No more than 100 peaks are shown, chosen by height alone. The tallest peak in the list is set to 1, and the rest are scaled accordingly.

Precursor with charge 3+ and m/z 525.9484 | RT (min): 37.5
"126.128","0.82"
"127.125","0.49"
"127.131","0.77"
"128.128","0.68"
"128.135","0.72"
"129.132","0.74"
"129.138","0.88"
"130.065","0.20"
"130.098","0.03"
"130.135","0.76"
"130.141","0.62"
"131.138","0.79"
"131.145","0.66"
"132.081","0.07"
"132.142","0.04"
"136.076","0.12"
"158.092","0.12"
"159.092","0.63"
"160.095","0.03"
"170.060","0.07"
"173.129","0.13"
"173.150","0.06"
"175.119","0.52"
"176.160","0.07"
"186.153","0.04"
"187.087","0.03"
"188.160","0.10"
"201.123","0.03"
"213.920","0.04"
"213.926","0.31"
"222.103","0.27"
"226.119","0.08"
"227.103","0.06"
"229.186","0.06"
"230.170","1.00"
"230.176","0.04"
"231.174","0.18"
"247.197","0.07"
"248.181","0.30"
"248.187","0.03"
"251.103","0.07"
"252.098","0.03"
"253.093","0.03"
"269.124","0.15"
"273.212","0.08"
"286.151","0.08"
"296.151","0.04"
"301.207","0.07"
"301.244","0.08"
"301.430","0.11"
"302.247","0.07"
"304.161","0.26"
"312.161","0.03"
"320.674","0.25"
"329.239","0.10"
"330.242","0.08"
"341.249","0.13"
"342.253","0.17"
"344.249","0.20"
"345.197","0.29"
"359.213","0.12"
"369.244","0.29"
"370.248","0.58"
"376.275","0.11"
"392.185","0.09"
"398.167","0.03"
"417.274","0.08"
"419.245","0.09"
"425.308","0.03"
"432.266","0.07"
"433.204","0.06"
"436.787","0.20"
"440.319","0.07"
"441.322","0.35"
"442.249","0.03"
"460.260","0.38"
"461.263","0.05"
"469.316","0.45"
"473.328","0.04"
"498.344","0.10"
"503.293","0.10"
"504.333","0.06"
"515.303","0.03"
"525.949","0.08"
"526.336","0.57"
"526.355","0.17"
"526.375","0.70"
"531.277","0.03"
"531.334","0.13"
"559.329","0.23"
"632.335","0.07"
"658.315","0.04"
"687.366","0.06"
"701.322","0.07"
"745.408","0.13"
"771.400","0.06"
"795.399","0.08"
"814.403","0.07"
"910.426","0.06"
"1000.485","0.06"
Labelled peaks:
- cleaved tag, 230.170
- reporter ion, 129.138
- reporter ion, 126.128
- reporter ion, 131.138
- reporter ion, 127.131
- reporter ion, 130.135
- reporter ion, 129.132
- reporter ion, 128.135
- reporter ion, 128.128
- reporter ion, 131.145
- immonium W, 159.092
- reporter ion, 130.141
- y1, 175.119
- reporter ion, 127.125
- b2, 460.260
- y2, 304.161
- b3, 559.329
- cleaved tag M+1, 231.174
- b4, 745.408
- a3, 531.334
- y1-NH3, 158.092
- b1, 359.213
- y2-H2O, 286.151
- prec(3+), 525.949
- y6-NH3, 814.403
- a2, 432.266
- y5-NH3, 701.322
- y7-NH3, 1000.485
- y3, 433.204
- b2 M+1, 461.263
- reporter ion M+1, 132.142
- b2-H2O, 442.249
- immonium W M+1, 160.095
Sequence: (+229.16)-ETVWLEREER (99%)
Modified residues: a TMT 6/10/11-plex tag on the N-terminus
Formula: C66[13C]4H111N18[15N]O22
Calculated monoisotopic mass: 1574.8256 Da
Precursor error: -1.4 ppm
Cleavages seen: 7 of 9
From protein: Ensconsin (Map7, O88735)
Organism: Mus musculus
Precursor neutral mass: 1574.823 Da

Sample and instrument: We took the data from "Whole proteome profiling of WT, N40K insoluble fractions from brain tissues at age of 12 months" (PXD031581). The sample comes from Mus musculus. The sample: run type: fraction series; material: hippocampus; time: 12 months of age; extract: RIPA-insoluble fraction (8 M urea, 2% SDS); tmt mix: wild type and N40K transgenic; fraction: 28. The protease used was trypsin. The instrument was Q Exactive HF, and the fragmentation method was HCD.